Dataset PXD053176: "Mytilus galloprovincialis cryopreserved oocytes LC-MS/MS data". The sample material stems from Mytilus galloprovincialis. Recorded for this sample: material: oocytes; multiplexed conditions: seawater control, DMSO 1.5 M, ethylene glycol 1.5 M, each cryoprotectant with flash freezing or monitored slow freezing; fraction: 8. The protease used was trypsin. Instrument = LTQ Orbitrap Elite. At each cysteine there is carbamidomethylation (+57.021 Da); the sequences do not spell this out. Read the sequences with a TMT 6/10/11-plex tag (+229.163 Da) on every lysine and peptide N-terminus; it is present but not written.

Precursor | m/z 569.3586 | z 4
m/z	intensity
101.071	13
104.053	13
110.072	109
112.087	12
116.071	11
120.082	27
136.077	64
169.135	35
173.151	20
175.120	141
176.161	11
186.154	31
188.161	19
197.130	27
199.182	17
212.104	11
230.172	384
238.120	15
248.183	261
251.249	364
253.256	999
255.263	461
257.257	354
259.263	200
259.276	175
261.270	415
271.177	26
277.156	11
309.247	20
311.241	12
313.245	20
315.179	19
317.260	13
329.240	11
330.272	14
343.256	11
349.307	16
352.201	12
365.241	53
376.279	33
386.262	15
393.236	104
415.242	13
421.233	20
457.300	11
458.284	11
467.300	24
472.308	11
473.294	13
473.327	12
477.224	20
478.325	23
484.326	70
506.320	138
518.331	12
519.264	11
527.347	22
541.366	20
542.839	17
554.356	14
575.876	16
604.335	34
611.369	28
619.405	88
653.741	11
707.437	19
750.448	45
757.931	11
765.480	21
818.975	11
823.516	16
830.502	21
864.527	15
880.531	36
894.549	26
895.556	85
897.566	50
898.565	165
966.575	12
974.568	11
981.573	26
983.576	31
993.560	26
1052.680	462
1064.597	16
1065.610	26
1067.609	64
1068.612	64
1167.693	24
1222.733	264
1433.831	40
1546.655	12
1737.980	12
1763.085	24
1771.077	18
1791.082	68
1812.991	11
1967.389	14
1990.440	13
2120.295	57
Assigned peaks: y1 +R = 175.120 | y4 +PVI = 484.326 | y7 +PNK = 1052.680 | b1 +Y = 393.236 | b2 +L = 506.320 | b3 +I = 619.405 | b4 +M = 750.448 | b5²⁺ +K = 554.356 | b6 +D = 1222.733 | b8 +PN = 1433.831 | b9 +K = 1791.082 | y2-NH3 = 271.177 | y4-NH3 = 467.300 | y7-NH3²⁺ = 518.331 | a1 = 365.241 | a9 = 1763.085 | int MKD = 604.335 | immonium M = 104.053 | immonium R-NH3 = 112.087 | immonium Y = 136.077 | cleaved tag = 230.172
Peptide: YLIMKDPNKPVIR
Chance of being right: 99%
Mods: only the fixed ones
Molecular formula: C97[13C]12H183N22[15N]3O24S
Monoisotopic mass: 2273.3902 Da
Precursor error: +6.6 ppm
Source protein: Eukaryotic translation initiation factor 3 subunit D (MGAL_10B036759, A0A8B6EC57)
Residues: 507-519
Observed mass: 2273.405 Da
Order not shown by the fragments: P7-N8, P10-I12